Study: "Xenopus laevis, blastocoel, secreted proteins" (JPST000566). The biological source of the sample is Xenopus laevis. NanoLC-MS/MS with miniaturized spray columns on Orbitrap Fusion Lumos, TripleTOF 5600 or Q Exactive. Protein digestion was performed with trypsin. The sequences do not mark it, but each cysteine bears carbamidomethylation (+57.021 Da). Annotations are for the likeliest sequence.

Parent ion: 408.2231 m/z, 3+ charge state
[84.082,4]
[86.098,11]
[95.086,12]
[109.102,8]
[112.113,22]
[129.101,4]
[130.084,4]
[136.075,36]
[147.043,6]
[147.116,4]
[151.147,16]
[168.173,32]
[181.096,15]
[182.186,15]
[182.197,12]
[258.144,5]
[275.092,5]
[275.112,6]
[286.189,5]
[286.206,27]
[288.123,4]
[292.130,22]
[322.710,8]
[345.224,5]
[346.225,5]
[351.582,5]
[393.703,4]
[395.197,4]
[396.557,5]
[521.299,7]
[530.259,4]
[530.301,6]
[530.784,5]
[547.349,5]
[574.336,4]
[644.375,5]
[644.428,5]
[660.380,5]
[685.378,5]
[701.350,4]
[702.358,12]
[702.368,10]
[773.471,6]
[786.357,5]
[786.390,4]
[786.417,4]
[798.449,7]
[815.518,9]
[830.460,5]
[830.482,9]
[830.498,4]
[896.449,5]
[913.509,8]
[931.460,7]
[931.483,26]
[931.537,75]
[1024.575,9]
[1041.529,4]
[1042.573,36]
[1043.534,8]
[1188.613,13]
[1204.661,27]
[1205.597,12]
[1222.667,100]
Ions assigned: 147.116 -> y1 +K, 644.428 -> y5, 322.710 -> y5^2, 773.471 -> y6 +E, 830.482 -> y7 +G, 931.537 -> y8 +T, 530.301 -> y9^2 +Q, 292.130 -> b2 +YQ, 129.101 -> y1-H2O, 130.084 -> y1-NH3, 258.144 -> y2-H2O, 913.509 -> y8-H2O, 1042.573 -> y9-NH3, 521.299 -> y9-H2O^2, 275.112 -> b2-NH3, 830.460 -> b7-H2O, 530.259 -> b9-NH3^2, 1222.667 -> precursor, 288.123 -> internal TGE, 84.082 -> K-NH3 immonium, 86.098 -> L/I immonium, 136.075 -> Y immonium
Likeliest peptide: YQTGELRVEK (prob. 0.99)
PTMs: none
Molecular formula: C53H87N15O18
Precursor error: +9.9 ppm
Bond coverage: 6 of 9
Protein: Ig-like domain-containing protein (igsf8.S, A0A974C5E3)
Protein positions: 241-250
Species: Xenopus laevis
Measured neutral mass: 1221.647 Da